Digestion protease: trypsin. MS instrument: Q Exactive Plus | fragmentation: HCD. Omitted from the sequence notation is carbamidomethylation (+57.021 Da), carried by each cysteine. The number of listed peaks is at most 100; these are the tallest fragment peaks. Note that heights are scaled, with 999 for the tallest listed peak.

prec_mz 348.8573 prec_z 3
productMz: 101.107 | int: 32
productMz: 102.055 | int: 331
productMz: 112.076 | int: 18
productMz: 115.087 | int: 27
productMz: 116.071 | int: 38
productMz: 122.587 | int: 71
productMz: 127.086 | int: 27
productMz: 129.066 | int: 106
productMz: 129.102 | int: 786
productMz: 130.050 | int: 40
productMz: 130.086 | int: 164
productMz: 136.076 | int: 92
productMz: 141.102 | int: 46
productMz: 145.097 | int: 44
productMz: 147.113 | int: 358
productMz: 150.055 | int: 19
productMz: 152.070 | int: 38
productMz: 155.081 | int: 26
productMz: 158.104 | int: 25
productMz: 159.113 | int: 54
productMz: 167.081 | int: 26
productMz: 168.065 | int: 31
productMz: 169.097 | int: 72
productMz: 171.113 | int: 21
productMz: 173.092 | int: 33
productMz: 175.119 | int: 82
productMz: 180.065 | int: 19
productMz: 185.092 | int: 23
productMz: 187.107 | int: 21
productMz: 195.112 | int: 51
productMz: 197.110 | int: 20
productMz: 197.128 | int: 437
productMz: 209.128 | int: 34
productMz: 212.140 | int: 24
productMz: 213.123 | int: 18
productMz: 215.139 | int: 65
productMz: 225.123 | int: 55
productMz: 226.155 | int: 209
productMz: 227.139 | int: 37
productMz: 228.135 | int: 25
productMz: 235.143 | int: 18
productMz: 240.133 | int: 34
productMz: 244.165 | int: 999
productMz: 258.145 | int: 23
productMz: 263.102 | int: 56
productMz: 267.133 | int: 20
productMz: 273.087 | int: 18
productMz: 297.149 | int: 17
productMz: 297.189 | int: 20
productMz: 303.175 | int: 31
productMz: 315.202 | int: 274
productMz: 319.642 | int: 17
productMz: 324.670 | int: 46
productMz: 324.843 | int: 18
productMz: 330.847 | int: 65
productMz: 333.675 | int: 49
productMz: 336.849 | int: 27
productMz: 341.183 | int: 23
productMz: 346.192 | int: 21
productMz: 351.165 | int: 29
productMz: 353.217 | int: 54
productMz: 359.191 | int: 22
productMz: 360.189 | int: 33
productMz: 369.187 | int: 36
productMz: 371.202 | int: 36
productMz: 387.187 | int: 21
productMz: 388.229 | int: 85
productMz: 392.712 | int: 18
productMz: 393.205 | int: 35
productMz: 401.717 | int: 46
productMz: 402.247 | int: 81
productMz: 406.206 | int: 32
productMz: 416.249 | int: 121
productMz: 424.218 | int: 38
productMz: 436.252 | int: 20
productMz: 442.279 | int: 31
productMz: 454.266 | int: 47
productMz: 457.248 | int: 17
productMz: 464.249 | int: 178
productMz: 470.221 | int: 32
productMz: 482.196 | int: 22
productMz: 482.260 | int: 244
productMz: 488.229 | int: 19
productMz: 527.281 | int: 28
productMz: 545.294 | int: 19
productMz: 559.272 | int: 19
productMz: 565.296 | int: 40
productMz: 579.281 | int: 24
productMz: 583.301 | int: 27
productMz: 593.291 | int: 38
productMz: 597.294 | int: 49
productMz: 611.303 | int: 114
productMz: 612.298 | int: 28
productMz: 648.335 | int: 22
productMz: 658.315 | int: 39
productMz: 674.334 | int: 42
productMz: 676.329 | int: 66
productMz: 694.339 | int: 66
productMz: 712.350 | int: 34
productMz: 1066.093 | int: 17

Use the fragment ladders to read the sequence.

With m/z 348.8573 and charge 3+, the precursor has a neutral mass of 1043.550 Da.

y series, reading in from the C-terminus, initial value water plus a proton (19.018):
y1 147.113: +128.095 = K
y2 244.165: +97.052 = P
y3 315.202: +71.037 = A
y4 416.249: +101.047 = T
y5 545.294: +129.045 = E
y6 674.334: +129.040 = E
From the final y ion to the whole peptide (MH+): 370.22 = residues not identified by this step

From these steps alone: {370.22}EETAPK.

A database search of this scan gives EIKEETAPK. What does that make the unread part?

EIK weighs 370.222, for the gap of 370.22.
Total: 1043.550 Da calculated, 1043.550 Da from the precursor.

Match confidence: very high
Interpreted peaks:
101.11 imm K
102.06 a1+
122.59 y2++
129.10 y1-H2O+
130.09 y1-NH3+
141.10 internal-AP-CO
145.10 internal-TA-CO
147.11 y1+
155.08 internal-TA-H2O
158.10 y3++
169.10 internal-AP
173.09 internal-TA
215.14 a2+
225.12 b2-H2O+
226.16 y2-H2O+
227.14 y2-NH3+
240.13 internal-KE-H2O
244.17 y2+
258.15 internal-KE
297.19 y3-H2O+
315.20 y3+
353.22 b3-H2O+
387.19 internal-KEE
392.71 y7-H2O++
393.21 y7-NH3++
401.72 y7++
416.25 y4+
482.26 b4-H2O+
527.28 y5-H2O+
545.29 y5+
611.30 b5-H2O+
674.33 y6+
712.35 b6-H2O+